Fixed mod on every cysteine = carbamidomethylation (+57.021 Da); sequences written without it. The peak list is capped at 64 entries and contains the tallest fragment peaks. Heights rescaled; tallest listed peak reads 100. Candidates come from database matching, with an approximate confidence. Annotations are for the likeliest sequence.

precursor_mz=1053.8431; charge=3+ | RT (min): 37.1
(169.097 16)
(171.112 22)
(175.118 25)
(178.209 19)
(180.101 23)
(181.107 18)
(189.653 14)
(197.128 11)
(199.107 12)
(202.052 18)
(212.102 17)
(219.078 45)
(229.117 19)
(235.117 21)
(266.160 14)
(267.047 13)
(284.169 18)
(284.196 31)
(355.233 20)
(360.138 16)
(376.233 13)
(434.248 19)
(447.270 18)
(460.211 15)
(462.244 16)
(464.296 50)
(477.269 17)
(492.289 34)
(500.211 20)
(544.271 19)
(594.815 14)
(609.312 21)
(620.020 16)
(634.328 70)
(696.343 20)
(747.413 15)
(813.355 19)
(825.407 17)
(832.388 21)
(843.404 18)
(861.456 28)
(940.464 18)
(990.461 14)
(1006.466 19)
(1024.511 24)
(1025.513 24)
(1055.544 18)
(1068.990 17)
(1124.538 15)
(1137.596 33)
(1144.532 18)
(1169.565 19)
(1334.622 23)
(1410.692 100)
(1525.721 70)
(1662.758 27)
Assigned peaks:
- 175.12: y1
- 634.33: y6
- 747.41: y7
- 861.46: y8
- 1024.51: y9
- 1137.60: y10
- 1410.69: y13
- 1525.72: y14
- 1662.76: y15
- 1334.62: y23(2+)
- 171.11: b2
- 284.20: b3
- 355.23: b4
- 492.29: b5
- 477.27: b9(2+)
- 464.30: a5
- 169.10: PA internal
- 212.10: PN internal
- 235.12: HP internal
- 462.24: HPNI internal
- 609.31: PNIHF internal
- 696.34: PNIHFS internal
- 1025.51: y9 isotope
Sequence: VALAHPNIHFSFYHN(deam)GSELYNLPAAGYR
Estimated confidence: high, 98%
Other candidates: none close
Modifications: deamidation on N15 | Formula: C147H207N39O40 | Error: -9.1 ppm | Share of listed intensity explained: 55% | Cleavages seen: 14 of 27 | Protein match: DNA mismatch repair protein MutL (mutL, A5FNH2) | Residues: 179-206 | Precursor neutral mass: 3158.507 Da

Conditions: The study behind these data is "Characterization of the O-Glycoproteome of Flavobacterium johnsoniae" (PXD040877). The sample was sourced from Flavobacterium johnsoniae UW101. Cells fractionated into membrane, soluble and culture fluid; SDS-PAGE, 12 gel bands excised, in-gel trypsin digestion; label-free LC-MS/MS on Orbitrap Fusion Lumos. Sample conditions: strain: UW101; material: soluble fraction; extract: SDS-PAGE gel bands, trypsin digest. Protease used: trypsin. MS used: Orbitrap Fusion Lumos.